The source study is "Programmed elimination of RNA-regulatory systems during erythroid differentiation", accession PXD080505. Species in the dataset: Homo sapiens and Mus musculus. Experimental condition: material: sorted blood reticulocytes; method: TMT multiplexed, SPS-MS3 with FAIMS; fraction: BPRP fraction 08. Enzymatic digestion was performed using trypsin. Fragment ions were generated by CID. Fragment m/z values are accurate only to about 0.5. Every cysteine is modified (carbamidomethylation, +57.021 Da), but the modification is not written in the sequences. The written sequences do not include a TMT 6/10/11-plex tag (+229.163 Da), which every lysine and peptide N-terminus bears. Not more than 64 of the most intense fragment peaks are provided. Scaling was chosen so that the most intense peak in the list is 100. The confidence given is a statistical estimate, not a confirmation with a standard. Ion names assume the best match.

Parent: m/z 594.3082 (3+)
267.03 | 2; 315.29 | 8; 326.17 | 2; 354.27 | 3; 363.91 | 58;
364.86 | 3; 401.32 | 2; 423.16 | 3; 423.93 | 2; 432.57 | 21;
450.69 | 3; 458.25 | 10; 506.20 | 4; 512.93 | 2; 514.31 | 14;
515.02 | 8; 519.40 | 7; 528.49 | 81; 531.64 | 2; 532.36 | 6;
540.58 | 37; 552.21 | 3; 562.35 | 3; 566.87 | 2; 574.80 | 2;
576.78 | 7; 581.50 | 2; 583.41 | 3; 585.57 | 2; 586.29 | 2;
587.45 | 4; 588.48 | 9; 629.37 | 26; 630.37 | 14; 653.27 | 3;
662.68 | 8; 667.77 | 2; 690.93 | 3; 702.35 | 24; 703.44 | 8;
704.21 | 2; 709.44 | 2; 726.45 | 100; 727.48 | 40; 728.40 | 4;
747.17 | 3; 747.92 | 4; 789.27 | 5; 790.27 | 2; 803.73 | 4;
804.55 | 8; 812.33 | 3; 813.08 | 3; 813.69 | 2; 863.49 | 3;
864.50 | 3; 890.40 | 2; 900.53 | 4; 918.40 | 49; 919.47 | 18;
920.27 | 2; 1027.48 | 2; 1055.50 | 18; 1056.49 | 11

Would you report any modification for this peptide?
No, there is none to report.

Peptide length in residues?
It has 13 residues.

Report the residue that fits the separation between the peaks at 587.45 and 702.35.
With a residue mass of 115.03, aspartate (D) matches the gap of 114.90.

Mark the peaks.
401.32 y3 | 532.36 y4 | 629.37 y5 | 726.45 y6 | 363.91 y6++ | 863.49 y7 | 432.57 y7++ | 540.58 y9++ | 458.25 b2 | 587.45 b3 | 702.35 b4 | 918.40 b6 | 1055.50 b7 | 528.49 b7++ | 576.78 b8++ | 690.93 b10++ | 514.31 y4-H2O | 450.69 b6-H2O++ | 588.48 prec-H2O+++ | 630.37 y5 isotope | 703.44 b4 isotope | 727.48 y6 isotope | 919.47 b6 isotope | 1056.49 b7 isotope

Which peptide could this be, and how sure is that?
LDEDSEHPPMILR (99%)

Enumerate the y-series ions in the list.
y3, y4, y5, y6, y7 and y9.